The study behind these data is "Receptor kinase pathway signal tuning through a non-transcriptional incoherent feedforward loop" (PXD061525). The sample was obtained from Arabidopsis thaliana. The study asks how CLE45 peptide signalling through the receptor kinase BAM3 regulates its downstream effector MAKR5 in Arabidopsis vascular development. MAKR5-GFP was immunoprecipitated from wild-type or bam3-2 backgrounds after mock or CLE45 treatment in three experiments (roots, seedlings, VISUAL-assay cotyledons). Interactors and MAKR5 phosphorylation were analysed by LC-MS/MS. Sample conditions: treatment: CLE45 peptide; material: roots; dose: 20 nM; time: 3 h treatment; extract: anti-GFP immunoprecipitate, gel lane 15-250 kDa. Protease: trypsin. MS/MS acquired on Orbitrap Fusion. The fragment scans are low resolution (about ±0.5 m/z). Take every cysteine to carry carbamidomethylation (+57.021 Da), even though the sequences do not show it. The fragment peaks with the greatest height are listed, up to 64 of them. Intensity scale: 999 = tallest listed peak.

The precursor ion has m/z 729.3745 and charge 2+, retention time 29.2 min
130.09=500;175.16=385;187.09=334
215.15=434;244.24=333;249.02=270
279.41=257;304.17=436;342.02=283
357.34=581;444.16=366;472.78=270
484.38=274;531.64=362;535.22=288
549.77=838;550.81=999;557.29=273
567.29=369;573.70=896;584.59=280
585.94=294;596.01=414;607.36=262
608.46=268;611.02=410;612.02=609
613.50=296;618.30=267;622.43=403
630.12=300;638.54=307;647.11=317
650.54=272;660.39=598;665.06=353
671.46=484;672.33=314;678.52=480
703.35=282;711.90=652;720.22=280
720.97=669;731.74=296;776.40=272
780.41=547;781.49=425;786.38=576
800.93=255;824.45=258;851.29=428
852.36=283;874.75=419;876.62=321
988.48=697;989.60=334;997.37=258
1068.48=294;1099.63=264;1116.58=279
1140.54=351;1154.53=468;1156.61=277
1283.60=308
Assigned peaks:
- 780.41: y8
- 851.29: y9
- 988.48: y10
- 1116.58: y11
- 608.46: y12²⁺
- 665.06: y13²⁺
- 342.02: b3
- 607.36: b5
- 678.52: b6
- 997.37: b9
- 1068.48: b10
- 1099.63: y11-NH3
- 660.39: b6-H2O
- 215.15: a2
- 650.54: a6
- 720.22: parent-H2O²⁺
- 852.36: y9 M+1
- 989.60: y10 M+1
Best candidate: EIVQHAMTSAAATK
Estimated confidence: near certain, 99%
Next best: none
Modified residues: none
Formula: C61H104N18O21S
Monoisotopic mass: 1456.7344 Da
Backbone bonds with an ion: 8 of 13
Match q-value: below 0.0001
Precursor neutral mass: 1456.734 Da
Residues whose order the peaks leave open: M7-S9, A11-K14